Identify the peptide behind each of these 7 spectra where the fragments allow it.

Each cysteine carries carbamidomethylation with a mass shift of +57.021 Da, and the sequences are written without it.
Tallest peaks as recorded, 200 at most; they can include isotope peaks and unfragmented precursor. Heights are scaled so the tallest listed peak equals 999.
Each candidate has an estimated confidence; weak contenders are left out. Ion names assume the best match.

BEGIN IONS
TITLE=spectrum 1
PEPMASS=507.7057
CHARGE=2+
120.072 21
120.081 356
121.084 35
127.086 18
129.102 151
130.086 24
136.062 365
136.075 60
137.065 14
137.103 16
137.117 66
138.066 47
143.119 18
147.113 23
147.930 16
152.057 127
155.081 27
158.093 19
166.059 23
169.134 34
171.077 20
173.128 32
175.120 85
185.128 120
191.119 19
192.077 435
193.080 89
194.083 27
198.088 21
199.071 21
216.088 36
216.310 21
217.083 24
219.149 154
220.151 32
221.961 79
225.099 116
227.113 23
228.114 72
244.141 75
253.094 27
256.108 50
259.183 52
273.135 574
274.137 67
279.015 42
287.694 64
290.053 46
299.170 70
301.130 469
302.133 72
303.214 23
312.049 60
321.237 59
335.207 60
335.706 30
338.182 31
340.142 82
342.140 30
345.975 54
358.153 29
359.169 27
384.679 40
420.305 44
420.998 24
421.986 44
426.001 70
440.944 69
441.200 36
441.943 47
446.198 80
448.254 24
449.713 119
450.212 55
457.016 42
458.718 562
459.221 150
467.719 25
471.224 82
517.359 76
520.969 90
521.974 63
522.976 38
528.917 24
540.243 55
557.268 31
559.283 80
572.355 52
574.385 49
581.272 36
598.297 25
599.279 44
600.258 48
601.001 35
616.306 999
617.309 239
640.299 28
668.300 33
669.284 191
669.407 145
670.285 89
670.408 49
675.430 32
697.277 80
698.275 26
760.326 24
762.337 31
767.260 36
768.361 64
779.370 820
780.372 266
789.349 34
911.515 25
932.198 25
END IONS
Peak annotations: imm. Y (136.075); y1-NH3 (158.093); y1 (175.120); b4-H2O^2 (227.113); y2-H2O (244.141); a2 (273.135); a2+i (274.137); b2 (301.130); b2+i (302.133); b3-H2O (340.142); b3 (358.153); y3-H2O (359.169); y4-H3PO4 (446.198); precursor-H3PO4^2 (458.718); precursor-H3PO4^2+i (459.221); b4 (471.224); b5-H3PO4 (540.243); y5-H3PO4 (559.283); y6-H3PO4 (616.306); y6-H3PO4+i (617.309); y6-NH3 (697.277); y6-NH3+i (698.275); y7-H3PO4 (779.370); y7-H3PO4+i (780.372)
Sequences that fit:
  HYGLS[+79.9663]DSR	moderate
  HYGLSDS[+79.9663]R	very weak
From protein: Metal-response element-binding transcription factor 2 (MTF2, Q9Y483); Residues: 473-480; Species: Homo sapiens; Neutral mass: 1013.397 Da

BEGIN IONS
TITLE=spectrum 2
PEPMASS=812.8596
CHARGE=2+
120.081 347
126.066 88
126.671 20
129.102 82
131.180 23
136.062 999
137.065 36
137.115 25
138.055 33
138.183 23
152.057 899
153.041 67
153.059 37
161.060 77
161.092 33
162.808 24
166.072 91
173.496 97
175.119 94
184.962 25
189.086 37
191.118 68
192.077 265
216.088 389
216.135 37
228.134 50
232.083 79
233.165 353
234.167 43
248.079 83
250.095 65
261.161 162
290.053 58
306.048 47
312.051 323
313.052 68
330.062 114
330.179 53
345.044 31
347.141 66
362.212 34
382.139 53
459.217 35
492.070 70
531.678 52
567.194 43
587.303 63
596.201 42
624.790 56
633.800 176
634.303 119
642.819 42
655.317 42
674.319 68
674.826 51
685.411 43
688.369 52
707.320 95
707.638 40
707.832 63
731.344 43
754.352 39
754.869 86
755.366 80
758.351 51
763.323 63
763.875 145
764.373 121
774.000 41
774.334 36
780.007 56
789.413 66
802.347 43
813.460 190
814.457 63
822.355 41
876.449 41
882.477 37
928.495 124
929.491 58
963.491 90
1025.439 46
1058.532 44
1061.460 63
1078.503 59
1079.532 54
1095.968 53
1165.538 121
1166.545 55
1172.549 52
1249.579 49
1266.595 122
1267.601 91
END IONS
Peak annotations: imm. F (120.081); y1-H2O (129.102); y2-H3PO4 (216.135); a2 (233.165); a2+i (234.167); b2 (261.161); y3-H3PO4 (330.179); b3 (362.212); y4-H3PO4 (459.217); y5-H3PO4 (587.303); y12-H3PO4^2 (633.800); y12-H3PO4^2+i (634.303); y6-H3PO4 (688.369); y13-H3PO4^2 (707.320); y13-H3PO4^2+i (707.832); precursor-H3PO4^2 (763.875); precursor-H3PO4^2+i (764.373); y7-H3PO4 (789.413); y8-H3PO4 (876.449); y9-H3PO4 (963.491); y9 (1061.460); y10-H3PO4 (1078.503); y11-H3PO4 (1165.538); y11-H3PO4+i (1166.545); y12-H3PO4 (1266.595); y12-H3PO4+i (1267.601)
Sequences that fit:
  LFTSDSSTTKENS[+79.9663]K	very strong
Mods: phosphorylation on S13; Chemical formula: C64H106N17O30P; Precursor error: +1.1 ppm; From protein: Cell division cycle protein 27 homolog (CDC27, P30260); Residues: 381-394; Species: Homo sapiens; Neutral mass: 1623.705 Da; Order not fixed by the main ion series: L1-F2, S4-D5, S6-K14

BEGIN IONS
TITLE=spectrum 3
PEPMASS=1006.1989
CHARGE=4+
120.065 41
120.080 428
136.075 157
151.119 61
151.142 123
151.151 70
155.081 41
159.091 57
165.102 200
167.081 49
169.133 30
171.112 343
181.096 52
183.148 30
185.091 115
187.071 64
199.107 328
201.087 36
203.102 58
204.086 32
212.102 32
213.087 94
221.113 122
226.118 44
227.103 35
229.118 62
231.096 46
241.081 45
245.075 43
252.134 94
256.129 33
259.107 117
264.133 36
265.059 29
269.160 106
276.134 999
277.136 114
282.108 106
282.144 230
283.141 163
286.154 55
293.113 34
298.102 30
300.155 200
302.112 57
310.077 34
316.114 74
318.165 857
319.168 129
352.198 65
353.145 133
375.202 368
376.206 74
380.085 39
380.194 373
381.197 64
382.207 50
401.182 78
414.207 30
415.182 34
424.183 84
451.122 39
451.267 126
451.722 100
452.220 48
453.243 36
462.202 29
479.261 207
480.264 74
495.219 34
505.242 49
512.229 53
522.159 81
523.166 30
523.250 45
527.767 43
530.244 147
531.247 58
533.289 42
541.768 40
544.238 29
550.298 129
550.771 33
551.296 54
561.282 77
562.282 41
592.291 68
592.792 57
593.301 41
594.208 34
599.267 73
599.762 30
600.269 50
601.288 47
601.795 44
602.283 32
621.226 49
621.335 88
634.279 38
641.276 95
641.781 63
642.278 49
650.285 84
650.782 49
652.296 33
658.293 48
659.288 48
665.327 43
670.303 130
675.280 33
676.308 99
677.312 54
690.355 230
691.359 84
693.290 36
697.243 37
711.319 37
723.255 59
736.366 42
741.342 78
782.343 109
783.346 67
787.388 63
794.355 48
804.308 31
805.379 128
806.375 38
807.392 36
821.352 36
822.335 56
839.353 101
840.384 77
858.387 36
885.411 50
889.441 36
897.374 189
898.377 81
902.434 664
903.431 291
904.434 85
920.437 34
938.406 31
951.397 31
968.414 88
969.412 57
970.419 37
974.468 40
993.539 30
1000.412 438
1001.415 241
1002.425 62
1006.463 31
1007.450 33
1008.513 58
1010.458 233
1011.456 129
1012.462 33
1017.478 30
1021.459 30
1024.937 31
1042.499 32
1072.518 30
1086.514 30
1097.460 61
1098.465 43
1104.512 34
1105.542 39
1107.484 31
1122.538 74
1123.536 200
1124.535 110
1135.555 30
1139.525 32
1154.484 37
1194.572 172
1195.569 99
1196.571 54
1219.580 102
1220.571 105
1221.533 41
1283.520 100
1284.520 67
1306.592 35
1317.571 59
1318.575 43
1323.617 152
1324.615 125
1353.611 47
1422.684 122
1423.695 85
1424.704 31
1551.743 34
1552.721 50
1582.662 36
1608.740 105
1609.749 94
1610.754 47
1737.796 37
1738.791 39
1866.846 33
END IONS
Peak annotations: y1 (120.065); imm. F (120.080); imm. Y (136.075); imm. W (159.091); y2-H2O (203.102); y2 (221.113); int. PPG (252.134); b2-NH3 (259.107); b2 (276.134); b2+i (277.136); int. PGQ (283.141); int. EEG-H2O (298.102); y3-H2O (300.155); int. AAS[+79.9663] (310.077); int. EEG (316.114); y3 (318.165); y3+i (319.168); b3 (375.202); b3+i (376.206); int. S[+79.9663]PD (380.085); int. PPGQ (380.194); int. PPGQ+i (381.197); int. PGQV (382.207); int. VWD (401.182); int. QVW (414.207); y4-H2O (415.182); int. AS[+79.9663]PD (451.122); int. PGQVA (453.243); int. PPGQV (479.261); int. PPGQV+i (480.264); y5-H2O (512.229); y5 (530.244); y5+i (531.247); a4 (533.289); int. PPGQVA (550.298); int. PPGQVA+i (551.296); b4 (561.282); b4+i (562.282); y6-H3PO4 (599.267); y6-H3PO4+i (600.269); b5-H2O (658.293); b5-NH3 (659.288); y7-H3PO4 (670.303); b5 (676.308); b5+i (677.312); y6 (697.243); y8-H3PO4 (741.342); b7 (968.414); b7+i (969.412); b7+2i (970.419); b8 (1097.460); b8+i (1098.465); y12-H3PO4 (1122.538); b9 (1154.484); b10 (1283.520); b10+i (1284.520); y13 (1317.571); y13+i (1318.575); b13 (1582.662)
Sequences that fit:
  FQVWDYEEGEVEALLDRYFEADPPGQVAAS[+79.9663]PDPTT	strong
Mods: phosphorylation on S30; Chemical formula: C178H254N41O64P; Precursor error: +1.1 ppm; From protein: 5-hydroxymethyl-dUMP N-hydrolase (DNPH1, O43598); Residues: 140-174; Species: Homo sapiens; Neutral mass: 4020.766 Da; Order not fixed by the main ion series: F1-Q2, Y6-E7, V11-A13, L14-D22, P23-A29, P31-D32

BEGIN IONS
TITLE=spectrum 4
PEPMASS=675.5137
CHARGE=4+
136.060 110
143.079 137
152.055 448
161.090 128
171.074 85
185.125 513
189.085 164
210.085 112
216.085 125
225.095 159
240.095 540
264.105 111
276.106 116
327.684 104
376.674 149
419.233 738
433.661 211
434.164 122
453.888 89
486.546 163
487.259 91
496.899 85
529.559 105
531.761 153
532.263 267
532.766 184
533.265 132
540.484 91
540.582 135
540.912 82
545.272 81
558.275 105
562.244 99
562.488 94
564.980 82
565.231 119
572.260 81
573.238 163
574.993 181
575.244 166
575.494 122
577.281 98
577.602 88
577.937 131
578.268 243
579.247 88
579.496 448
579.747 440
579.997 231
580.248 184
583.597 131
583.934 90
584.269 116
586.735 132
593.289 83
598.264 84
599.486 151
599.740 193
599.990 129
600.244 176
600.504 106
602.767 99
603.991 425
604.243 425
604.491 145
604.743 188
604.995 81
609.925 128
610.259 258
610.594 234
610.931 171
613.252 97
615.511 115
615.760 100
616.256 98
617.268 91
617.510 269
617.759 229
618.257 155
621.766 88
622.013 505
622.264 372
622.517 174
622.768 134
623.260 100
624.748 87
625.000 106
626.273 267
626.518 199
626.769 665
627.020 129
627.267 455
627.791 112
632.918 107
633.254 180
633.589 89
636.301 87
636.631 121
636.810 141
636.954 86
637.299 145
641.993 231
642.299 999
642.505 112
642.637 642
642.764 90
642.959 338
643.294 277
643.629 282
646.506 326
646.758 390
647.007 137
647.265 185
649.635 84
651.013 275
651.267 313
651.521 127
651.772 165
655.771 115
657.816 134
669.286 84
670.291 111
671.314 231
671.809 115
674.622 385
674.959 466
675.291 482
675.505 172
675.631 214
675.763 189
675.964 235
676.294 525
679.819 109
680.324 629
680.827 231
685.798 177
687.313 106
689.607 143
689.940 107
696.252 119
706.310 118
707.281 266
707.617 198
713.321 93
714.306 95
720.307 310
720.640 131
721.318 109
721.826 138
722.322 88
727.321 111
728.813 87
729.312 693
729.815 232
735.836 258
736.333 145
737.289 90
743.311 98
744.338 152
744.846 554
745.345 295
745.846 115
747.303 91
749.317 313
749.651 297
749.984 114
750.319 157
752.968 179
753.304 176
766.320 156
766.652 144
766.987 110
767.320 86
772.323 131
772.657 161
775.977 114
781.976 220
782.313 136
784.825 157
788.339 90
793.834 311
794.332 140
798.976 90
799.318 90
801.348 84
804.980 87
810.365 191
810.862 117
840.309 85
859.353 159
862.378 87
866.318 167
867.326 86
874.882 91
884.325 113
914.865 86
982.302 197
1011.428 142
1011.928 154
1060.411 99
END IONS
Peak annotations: a2 (161.090); b2-H2O (171.074); y1 (185.125); b2 (189.085); y5-H3PO4^2 (327.684); y5^2 (376.674); y3 (419.233); y11^3 (486.546); y12^3 (529.559); y13^3 (573.238); y19^4 (586.735); y10-H3PO4^2 (636.810); precursor-H3PO4^4 (651.013); precursor-H3PO4^4+i (651.267); precursor-H3PO4^4+2i (651.521); precursor-H3PO4^4+3i (651.772); precursor^4 (675.505); precursor^4+i (675.763); y11-H3PO4^2 (680.324); y11-H3PO4^2+i (680.827); y10^2 (685.798); y17^3 (707.281); y17^3+i (707.617); y11-H2O^2 (720.307); y11^2 (729.312); y11^2+i (729.815); y12-H3PO4^2 (744.846); y12-H3PO4^2+i (745.345); y12-H3PO4^2+2i (745.846); y18^3 (752.968); y18^3+i (753.304); y19^3 (781.976); y19^3+i (782.313); y12-H2O^2 (784.825); y12^2 (793.834); y12^2+i (794.332); y13-H3PO4^2 (810.365); y13-H3PO4^2+i (810.862); y13^2 (859.353); y14-H3PO4^2 (874.882); b9-H3PO4 (884.325); y14-H2O^2 (914.865); b9 (982.302); y17-H3PO4^2 (1011.428); y17-H3PO4^2+i (1011.928); y17^2 (1060.411)
Sequences that fit:
  STS[+79.9663]SHGTDEMESSSYR[+10.0083]DR[+10.0083]S[+79.9663]PHR[+10.0083]	weak
  STSS[+79.9663]HGTDEMESSSYR[+10.0083]DR[+10.0083]S[+79.9663]PHR[+10.0083]	very weak
Neutral mass: 2698.026 Da

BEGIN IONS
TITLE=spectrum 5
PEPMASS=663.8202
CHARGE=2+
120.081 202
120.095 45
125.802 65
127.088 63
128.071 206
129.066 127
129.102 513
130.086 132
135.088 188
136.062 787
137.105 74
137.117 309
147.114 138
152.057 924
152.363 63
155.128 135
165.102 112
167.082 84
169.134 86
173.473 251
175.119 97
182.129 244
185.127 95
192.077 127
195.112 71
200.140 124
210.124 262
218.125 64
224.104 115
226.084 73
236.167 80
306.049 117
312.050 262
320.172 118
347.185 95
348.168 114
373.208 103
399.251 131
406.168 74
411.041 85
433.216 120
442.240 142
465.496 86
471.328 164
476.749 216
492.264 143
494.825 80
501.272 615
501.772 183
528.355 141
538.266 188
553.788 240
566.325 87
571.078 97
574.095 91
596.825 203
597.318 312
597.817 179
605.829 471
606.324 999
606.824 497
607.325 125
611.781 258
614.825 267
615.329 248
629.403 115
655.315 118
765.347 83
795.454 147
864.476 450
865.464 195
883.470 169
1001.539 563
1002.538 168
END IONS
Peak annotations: imm. F (120.081); y1-H2O (137.117); y1 (155.128); a2 (200.140); b2-H2O (210.124); b3-H2O (347.185); b3-NH3 (348.168); y3 (399.251); y8-H3PO4^2 (501.272); y8-H3PO4^2+i (501.772); precursor-H3PO4^2 (614.825); precursor-H3PO4^2+i (615.329); precursor-NH3^2 (655.315); y6 (795.454); y7-H3PO4 (864.476); y8-H3PO4 (1001.539); y8-H3PO4+i (1002.538)
Sequences that fit:
  QVHS[+79.9663]TER[+10.0083]PFK[+8.0142]	very strong
Mods: phosphorylation on S4, a heavy SILAC label on R7 and a heavy SILAC label on K10; Chemical formula: C42[13C]12H86N11[15N]6O19P; Precursor error: +0.8 ppm; From protein: Myc-associated zinc finger protein (MAZ, P56270); Residues: 358-367; Species: Homo sapiens; Neutral mass: 1325.626 Da; Order not fixed by the main ion series: Q1-S4, T5-R7, P8-F9

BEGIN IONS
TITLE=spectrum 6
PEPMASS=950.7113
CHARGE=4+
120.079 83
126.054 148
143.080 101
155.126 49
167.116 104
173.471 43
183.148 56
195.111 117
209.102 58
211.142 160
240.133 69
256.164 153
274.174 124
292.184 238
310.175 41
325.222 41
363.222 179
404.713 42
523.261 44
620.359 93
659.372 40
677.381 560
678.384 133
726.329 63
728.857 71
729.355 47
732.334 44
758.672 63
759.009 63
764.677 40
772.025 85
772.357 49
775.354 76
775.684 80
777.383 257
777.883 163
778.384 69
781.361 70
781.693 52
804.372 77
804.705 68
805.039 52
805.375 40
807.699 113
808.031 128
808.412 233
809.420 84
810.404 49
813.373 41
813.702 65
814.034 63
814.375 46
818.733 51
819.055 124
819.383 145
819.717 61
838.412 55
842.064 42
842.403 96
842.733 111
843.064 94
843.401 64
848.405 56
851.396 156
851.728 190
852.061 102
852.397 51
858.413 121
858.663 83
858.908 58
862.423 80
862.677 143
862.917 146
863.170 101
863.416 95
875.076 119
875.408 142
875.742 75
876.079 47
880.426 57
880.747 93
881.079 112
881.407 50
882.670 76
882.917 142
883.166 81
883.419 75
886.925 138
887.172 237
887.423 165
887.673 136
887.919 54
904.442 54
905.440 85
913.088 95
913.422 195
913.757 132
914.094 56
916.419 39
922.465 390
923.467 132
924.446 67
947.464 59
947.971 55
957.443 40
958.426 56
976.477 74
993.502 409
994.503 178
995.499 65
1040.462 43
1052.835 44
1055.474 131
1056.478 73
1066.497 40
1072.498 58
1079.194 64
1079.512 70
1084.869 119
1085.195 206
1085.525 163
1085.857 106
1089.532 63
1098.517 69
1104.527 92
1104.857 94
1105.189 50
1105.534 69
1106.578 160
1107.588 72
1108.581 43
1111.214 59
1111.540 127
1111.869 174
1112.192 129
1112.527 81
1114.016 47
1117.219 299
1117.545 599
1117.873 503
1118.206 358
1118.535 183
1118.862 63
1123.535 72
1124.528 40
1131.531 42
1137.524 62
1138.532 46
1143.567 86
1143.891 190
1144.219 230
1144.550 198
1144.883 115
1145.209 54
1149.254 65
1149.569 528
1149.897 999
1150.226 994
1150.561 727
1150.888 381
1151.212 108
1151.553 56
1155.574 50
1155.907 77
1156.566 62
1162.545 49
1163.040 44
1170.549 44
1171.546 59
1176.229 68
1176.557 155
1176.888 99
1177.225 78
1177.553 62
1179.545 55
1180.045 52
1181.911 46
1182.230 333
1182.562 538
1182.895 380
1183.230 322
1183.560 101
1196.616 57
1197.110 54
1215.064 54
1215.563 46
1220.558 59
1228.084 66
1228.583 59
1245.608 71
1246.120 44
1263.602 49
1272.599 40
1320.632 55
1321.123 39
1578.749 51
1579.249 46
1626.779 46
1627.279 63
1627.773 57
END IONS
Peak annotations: imm. F (120.079); b2 (143.080); y1 (155.126); b3 (256.164); y2-H2O (274.174); y2 (292.184); y3 (363.222); y8^2 (404.713); y6 (620.359); y7-H2O (659.372); y7 (677.381); y7+i (678.384); y22^3 (775.354); y22^3+i (775.684); y8 (808.412); y8+i (809.420); y17^2 (848.405); y32^4 (886.925); y32^4+i (887.172); y32^4+2i (887.423); y32^4+3i (887.673); y9-H2O (904.442); y9-NH3 (905.440); y9 (922.465); y9+i (923.467); y19^2 (947.464); y19^2+i (947.971); y10-NH3 (976.477); y10 (993.502); y10+i (994.503); y10+2i (995.499); b19-H2O^2 (1072.498); y11-NH3 (1089.532); y11 (1106.578); y11+i (1107.588); y11+2i (1108.581); y21^2 (1114.016); y22^2 (1162.545); y22^2+i (1163.040); y32^3 (1182.230); y32^3+i (1182.562); y32^3+2i (1182.895); y32^3+3i (1183.230); y23-H3PO4^2 (1196.616); y23-H3PO4^2+i (1197.110); y23^2 (1245.608); y23^2+i (1246.120); y30-H3PO4^2 (1626.779); y30-H3PO4^2+i (1627.279); y30-H3PO4^2+2i (1627.773)
Sequences that fit:
  AAIPPPVYEEQDR[+10.0083]PR[+10.0083]S[+79.9663]PTGPSNSFLANMGGTVAHK[+8.0142]	strong
Mods: a heavy SILAC label on R13, a heavy SILAC label on R15, phosphorylation on S16 and a heavy SILAC label on K35; Chemical formula: C143[13C]18H252N37[15N]10O54PS; Precursor error: -0.6 ppm; From protein: Splicing factor 45 (RBM17, Q96I25); Residues: 207-241; Species: Homo sapiens; Neutral mass: 3798.816 Da; Order not fixed by the main ion series: P4-D12, R15-S16, P17-T18, G19-F24, G30-V32

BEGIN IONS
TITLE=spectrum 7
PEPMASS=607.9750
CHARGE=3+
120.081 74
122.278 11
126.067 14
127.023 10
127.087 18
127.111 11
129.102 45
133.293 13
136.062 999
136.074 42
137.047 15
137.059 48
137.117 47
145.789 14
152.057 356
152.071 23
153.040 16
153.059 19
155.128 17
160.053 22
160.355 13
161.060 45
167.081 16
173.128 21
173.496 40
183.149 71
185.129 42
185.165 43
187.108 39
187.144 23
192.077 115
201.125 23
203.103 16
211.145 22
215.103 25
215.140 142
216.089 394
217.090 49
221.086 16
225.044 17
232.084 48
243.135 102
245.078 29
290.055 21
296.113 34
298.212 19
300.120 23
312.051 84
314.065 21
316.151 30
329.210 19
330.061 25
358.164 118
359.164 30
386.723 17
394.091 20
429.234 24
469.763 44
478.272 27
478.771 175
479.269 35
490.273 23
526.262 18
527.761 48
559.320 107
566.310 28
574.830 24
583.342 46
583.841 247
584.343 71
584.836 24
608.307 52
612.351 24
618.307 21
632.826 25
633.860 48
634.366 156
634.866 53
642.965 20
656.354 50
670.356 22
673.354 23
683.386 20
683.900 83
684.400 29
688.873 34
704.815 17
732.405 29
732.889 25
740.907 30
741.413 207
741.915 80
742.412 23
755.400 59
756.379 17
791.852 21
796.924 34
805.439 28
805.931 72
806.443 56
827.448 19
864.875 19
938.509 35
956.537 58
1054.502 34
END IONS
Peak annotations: y1-H2O (137.117); y1 (155.128); a2 (215.140); b2 (243.135); int. PSD (300.120); int. DVT (316.151); y5-H3PO4^2 (329.210); b3 (358.164); b3+i (359.164); y6-H3PO4^2 (386.723); y8-H3PO4^2 (478.771); y8-H3PO4^2+i (479.269); y8^2 (527.761); y10-H3PO4^2 (583.841); y10-H3PO4^2+i (584.343); y10-H3PO4^2+2i (584.836); y10^2 (632.826); y11-H3PO4^2 (634.366); y11-H3PO4^2+i (634.866); y12-H3PO4^2 (683.900); y12-H3PO4^2+i (684.400); y12^2 (732.889); y13-H3PO4^2 (741.413); y13-H3PO4^2+i (741.915); y13-H3PO4^2+2i (742.412); y5 (755.400); y14-H3PO4^2 (805.931); y14-H3PO4^2+i (806.443); y8-H3PO4 (956.537); y8 (1054.502)
Sequences that fit:
  IEDVTPIPSDS[+79.9663]TR[+10.0083]R[+10.0083]K[+8.0142]	moderate
  IEDVTPIPSDST[+79.9663]R[+10.0083]R[+10.0083]K[+8.0142]	very weak
From protein: Small ribosomal subunit protein uS11 (RPS14, P62263); Residues: 129-143; Species: Homo sapiens; Neutral mass: 1820.903 Da

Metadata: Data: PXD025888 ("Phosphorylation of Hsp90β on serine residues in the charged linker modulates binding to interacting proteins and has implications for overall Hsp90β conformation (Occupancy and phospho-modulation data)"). Sample origin: Homo sapiens. The instrument was Orbitrap Fusion.